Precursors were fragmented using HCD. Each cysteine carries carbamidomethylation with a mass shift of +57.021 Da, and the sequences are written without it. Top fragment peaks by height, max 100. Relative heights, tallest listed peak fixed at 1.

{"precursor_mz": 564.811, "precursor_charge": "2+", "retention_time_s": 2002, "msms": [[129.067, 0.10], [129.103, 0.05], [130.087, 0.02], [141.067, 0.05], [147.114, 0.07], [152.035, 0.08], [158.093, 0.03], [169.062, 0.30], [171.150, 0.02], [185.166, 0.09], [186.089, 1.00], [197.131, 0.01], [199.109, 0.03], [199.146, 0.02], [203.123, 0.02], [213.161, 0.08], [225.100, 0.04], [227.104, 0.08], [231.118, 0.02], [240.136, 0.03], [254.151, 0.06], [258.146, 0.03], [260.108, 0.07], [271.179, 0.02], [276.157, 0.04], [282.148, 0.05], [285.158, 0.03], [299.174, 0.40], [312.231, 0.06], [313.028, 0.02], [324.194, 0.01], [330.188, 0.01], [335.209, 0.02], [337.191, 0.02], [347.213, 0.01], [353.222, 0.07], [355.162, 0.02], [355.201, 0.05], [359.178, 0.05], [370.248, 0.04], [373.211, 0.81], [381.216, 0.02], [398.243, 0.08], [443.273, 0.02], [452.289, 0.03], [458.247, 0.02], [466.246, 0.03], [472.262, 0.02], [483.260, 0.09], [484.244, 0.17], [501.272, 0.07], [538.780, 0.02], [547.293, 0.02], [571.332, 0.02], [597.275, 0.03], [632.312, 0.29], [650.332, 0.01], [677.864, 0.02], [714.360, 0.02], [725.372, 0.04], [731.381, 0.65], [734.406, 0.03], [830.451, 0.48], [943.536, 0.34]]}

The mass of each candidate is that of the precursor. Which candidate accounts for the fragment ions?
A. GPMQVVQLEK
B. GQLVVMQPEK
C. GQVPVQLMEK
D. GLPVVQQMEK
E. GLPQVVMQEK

Candidate B: GQLVVMQPEK.

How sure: 99%
Fragment ions: 147.114 y1; 276.157 y2; 373.211 y3; 501.272 y4; 632.312 y5; 731.381 y6; 830.451 y7; 943.536 y8; 186.089 b2; 299.174 b3; 398.243 b4; 129.103 y1-H2O; 130.087 y1-NH3; 258.146 y2-H2O; 355.201 y3-H2O; 483.260 y4-H2O; 484.244 y4-NH3; 714.360 y6-NH3; 169.062 b2-NH3; 282.148 b3-NH3; 381.216 b4-NH3; 158.093 a2; 271.179 a3; 370.248 a4; 171.150 int VV-CO; 185.166 int LV-CO; 199.109 int PE-CO; 199.146 int VV; 203.123 int VM-CO; 213.161 int LV; 227.104 int PE; 231.118 int VM; 260.108 int MQ; 312.231 int LVV; 330.188 int VVM; 355.162 int QPE; 359.178 int VMQ; 443.273 int LVVM; 458.247 int VVMQ